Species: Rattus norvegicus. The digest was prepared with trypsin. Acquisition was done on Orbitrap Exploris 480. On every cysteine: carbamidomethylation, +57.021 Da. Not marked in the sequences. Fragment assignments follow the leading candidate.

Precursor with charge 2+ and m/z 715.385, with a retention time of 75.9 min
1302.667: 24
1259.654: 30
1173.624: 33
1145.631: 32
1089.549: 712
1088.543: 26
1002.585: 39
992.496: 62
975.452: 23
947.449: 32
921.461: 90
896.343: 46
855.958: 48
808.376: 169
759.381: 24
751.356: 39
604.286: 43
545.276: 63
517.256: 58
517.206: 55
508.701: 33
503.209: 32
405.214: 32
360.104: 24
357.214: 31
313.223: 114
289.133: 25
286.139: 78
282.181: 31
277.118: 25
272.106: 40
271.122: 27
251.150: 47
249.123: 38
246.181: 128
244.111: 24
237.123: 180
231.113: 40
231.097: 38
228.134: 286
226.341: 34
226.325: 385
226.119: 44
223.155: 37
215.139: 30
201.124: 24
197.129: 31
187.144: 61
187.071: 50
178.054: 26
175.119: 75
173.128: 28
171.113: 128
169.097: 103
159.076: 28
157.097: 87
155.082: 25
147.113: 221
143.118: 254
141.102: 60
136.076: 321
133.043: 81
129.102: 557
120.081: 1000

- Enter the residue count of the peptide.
  14 residues.

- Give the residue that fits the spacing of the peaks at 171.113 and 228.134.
  The gap amounts to 57.021; the matching residue is glycine (G) at residue mass 57.021.

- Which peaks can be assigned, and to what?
  175.119: y1 +R, 517.256: y4 +PMN, 604.286: y5 +S, 751.356: y6 +F, 808.376: y7 +G, 921.461: y8 +L, 992.496: y9 +A, 1089.549: y10 +P, 545.276: y10²⁺, 1259.654: y12 +GI, 171.113: b2 +AV, 228.134: b3 +G, 143.118: a2, 129.102: int. VG-CO, 141.102: int. PA-CO, 157.097: int. VG, 169.097: int. PA, 282.181: int. IPA, 405.214: int. LGFS, 120.081: Imm-F

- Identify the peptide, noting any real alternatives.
  AVGIPALGFSPMNR (firm)

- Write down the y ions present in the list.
  y1, y4, y5, y6, y7, y8, y9, y10 and y12.

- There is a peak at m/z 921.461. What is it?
  mz=921.461; ion=y8; description=the last 8 residues (LGFSPMNR), charge 1+

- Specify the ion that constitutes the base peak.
  m/z 120.081: Imm-F, the immonium ion of phenylalanine.

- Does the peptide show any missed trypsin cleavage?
  Count: 0.